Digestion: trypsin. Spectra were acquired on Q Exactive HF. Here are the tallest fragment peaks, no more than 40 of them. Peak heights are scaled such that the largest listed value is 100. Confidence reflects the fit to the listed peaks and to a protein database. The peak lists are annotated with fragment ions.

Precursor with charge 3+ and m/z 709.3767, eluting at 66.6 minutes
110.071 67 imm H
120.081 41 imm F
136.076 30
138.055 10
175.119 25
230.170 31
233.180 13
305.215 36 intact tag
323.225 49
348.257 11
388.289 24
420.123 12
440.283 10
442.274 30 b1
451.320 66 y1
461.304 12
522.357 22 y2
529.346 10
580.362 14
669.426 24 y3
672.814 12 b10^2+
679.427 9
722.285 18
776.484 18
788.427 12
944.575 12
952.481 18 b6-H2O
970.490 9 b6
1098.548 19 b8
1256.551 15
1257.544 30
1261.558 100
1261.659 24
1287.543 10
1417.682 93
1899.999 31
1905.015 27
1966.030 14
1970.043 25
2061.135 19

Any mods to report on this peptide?
Yes, it is modified: a TMTpro tag on the N-terminus and a TMTpro tag on K14.

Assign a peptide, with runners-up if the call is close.
- (+304.21)-HPESNTAGMDIFAK(+304.21) (prob. 0.99)

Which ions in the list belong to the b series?
b1, b6, b8 and b10.

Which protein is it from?
Chloride intracellular channel protein 4 (Clic4, Q9Z0W7), residues 111 to 124.

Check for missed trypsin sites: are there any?
None.